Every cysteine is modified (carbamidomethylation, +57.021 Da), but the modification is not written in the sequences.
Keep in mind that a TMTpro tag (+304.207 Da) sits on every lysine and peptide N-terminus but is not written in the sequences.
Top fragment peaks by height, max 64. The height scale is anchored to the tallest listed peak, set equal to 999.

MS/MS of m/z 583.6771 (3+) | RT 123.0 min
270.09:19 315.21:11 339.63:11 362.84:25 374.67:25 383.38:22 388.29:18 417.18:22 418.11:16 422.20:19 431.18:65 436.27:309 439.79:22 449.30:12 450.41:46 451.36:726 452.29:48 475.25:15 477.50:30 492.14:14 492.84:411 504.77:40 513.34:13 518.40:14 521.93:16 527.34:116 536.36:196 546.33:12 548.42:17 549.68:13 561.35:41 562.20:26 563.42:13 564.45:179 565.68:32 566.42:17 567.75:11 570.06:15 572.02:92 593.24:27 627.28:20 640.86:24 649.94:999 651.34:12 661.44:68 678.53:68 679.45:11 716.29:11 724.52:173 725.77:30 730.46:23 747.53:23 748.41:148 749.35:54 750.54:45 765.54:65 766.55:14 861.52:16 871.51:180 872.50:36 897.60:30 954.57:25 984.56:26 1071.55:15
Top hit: NAAYFLSNLK
Confidence: 99%
Alternatives: none in contention
PTMs: only the fixed ones | Chemical formula: C69[13C]14H131N15[15N]4O21 | Theoretical neutral mass: 1748.0118 Da | Mass error: -1.3 ppm | Protein match: Centromere protein U (CENPU, Q71F23) | Neutral mass: 1748.009 Da | Residues whose order the peaks leave open: N1-A3
Ions assigned:
mz,ion
451.36,y1
564.45,y2
678.53,y3
765.54,y4
383.38,y4++
439.79,y5++
561.35,b3
724.52,b4
871.51,b5
436.27,b5++
984.56,b6
492.84,b6++
536.36,b7++
649.94,b9++
661.44,y3-NH3
747.53,y4-H2O
748.41,y4-NH3
527.34,b7-H2O++
640.86,b9-H2O++
452.29,y1 isotope
679.45,y3 isotope
749.35,y4-NH3 isotope
766.55,y4 isotope
872.50,b5 isotope

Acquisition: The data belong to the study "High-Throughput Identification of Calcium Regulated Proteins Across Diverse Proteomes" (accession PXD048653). This sample is of Homo sapiens origin. HEK293T lysate mixed with EGTA, CaCl2, MgCl2 or both, heated 42-62 °C, soluble fraction collected; reduced, alkylated, SP3 cleanup, LysC/trypsin digestion, TMTpro labelling, fractionation; Orbitrap Eclipse LC-MS/MS. The sample: strain: HEK293T; material: cell lysate, soluble fraction after heating; treatment: thermal gradient 42-62 °C (PISA); fraction: 3. Proteins were digested with trypsin. These are CID spectra acquired on Orbitrap Eclipse. Fragment tolerance: 0.5 m/z.